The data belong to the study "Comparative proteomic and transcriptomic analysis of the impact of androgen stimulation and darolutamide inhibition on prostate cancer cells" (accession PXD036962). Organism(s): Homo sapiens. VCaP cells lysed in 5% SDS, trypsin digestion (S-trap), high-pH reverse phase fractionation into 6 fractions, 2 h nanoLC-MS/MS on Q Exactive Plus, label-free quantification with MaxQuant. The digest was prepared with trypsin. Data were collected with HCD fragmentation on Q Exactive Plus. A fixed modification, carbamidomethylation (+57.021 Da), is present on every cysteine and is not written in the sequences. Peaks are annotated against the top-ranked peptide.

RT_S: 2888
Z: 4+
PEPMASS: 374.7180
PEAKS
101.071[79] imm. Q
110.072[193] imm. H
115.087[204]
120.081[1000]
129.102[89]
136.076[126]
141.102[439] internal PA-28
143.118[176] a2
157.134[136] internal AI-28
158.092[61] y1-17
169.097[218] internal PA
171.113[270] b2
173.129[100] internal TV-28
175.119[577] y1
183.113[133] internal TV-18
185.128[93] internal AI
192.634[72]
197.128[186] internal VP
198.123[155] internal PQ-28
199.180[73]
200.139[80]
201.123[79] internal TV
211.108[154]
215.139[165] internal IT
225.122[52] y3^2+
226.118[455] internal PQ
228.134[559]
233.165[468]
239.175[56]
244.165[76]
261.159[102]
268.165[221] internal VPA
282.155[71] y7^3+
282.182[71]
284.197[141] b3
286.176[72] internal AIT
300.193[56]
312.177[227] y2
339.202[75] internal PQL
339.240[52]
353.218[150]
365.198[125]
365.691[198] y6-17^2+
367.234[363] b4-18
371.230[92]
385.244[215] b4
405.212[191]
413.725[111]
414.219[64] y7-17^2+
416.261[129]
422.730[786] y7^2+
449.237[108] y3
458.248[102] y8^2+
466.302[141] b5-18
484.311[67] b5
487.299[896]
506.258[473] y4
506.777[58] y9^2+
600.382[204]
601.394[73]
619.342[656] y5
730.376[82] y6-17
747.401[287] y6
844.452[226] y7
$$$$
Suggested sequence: VAITVPAPQLGHHR
Probability correct: 99%
Lower-ranked matches: n/a
Modified residues: none | Theoretical neutral mass: 1494.8419 Da | Mass error: +0.6 ppm | Matched intensity: 61% | Bond coverage: 12 of 13 | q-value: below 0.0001 | From protein: Phosphatidylinositol 3,4,5-trisphosphate 5-phosphatase 2 (INPPL1, O15357) | Taxon: Homo sapiens | Observed mass: 1494.843 Da | Residues whose order the peaks leave open: V1-A2